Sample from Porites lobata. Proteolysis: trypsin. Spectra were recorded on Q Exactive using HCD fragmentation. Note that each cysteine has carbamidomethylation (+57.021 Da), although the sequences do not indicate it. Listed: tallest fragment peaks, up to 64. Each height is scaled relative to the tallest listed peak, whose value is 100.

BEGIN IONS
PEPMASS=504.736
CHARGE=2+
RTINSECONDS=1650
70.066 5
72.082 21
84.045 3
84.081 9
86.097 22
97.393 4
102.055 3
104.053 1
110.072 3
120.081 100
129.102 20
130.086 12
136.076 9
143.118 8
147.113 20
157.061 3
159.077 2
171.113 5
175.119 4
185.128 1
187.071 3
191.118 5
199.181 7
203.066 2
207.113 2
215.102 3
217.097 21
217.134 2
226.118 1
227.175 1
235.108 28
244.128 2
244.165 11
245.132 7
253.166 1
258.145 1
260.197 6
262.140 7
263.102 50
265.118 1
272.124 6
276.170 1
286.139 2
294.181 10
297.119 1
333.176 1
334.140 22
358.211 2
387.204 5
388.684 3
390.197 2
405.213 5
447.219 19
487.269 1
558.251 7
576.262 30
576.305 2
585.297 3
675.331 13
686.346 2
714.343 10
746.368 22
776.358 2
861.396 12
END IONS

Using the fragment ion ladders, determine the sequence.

In neutral form, the 2+ precursor at m/z 504.736 has a mass of 1007.457 Da.

The y ladder begins at 19.018 (water plus a proton) and is read from the C-terminus:
y1 147.113: +128.095 = K
y2 262.140: +115.027 = D
y3 333.176: +71.036 = A
y4 390.197: +57.021 = G
y5 447.219: +57.022 = G
y6 576.262: +129.043 = E
y7 675.331: +99.069 = V
y8 746.368: +71.037 = A
y9 861.396: +115.028 = D
From: last y ion; to: whole peptide (MH+); difference: 147.07 = F

From a start of one proton (1.007), the b ions read from the N-terminal end:
b2 263.102: +262.095 = a gap consistent with D + F, or M + M
b3 334.140: +71.038 = A

Sequence matched: FDAVEGGADK (theoretical mass 1007.456 Da).

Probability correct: 99%
Peak labels: 147.113 (y1+); 262.140 (y2+); 333.176 (y3+); 390.197 (y4+); 447.219 (y5+); 576.262 (y6+); 675.331 (y7+); 746.368 (y8+); 861.396 (y9+); 263.102 (b2+); 334.140 (b3+); 129.102 (y1-H2O+); 130.086 (y1-NH3+); 244.128 (y2-H2O+); 558.251 (y6-H2O+); 235.108 (a2+); 143.118 (int AV-CO); 159.077 (int DA-CO); 171.113 (int AV); 187.071 (int DA); 286.139 (int DAV); 72.082 (imm. V); 84.045 (imm. E-H2O); 84.081 (imm. K-NH3); 102.055 (imm. E); 120.081 (imm. F)